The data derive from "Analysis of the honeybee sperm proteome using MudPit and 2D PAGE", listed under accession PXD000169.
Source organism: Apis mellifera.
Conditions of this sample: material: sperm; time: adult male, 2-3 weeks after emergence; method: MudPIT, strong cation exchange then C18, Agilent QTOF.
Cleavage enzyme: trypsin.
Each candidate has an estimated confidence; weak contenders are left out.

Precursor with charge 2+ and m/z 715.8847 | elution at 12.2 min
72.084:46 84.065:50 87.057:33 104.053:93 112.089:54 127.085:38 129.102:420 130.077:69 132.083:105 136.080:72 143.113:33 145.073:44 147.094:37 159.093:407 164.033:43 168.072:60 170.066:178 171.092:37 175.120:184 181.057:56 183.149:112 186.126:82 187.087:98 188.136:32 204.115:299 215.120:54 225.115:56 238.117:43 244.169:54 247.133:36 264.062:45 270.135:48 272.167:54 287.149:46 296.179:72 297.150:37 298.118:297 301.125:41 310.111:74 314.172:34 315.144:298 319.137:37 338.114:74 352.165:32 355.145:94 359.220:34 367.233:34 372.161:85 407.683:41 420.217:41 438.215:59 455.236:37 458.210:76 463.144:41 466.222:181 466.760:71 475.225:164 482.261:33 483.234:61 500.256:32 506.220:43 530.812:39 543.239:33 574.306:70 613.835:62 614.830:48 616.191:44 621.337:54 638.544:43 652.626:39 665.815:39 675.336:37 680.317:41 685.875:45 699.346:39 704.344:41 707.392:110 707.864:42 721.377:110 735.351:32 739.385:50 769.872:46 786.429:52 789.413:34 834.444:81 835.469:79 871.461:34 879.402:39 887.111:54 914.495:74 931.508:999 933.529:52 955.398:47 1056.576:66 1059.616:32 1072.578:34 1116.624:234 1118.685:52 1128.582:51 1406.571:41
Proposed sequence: WQGKPIFVYHR
Match confidence: 99%
Elemental formula: C70H99N19O14; Calculated monoisotopic mass: 1429.7619 Da; Explained intensity: 45%; Cleavages seen: 8 of 10; Organism: Apis mellifera; Precursor neutral mass: 1429.755 Da; Stretches of unproven order: W1-Q2, Y9-H10
Ions assigned: 112.089 -> immonium R-NH3; 159.093 -> immonium W; 175.120 -> y1; 186.126 -> int GK; 287.149 -> a2; 298.118 -> b2-NH3; 301.125 -> int YH; 315.144 -> b2; 355.145 -> b3-NH3; 372.161 -> b3; 420.217 -> b7-H2O²⁺; 458.210 -> y3-NH3; 475.225 -> y3; 482.261 -> b4-H2O; 483.234 -> b4-NH3; 500.256 -> b4; 574.306 -> y4; 704.344 -> y5-NH3; 707.392 -> parent-NH3²⁺; 721.377 -> y5; 834.444 -> y6; 914.495 -> y7-NH3; 931.508 -> y7; 1059.616 -> y8; 1116.624 -> y9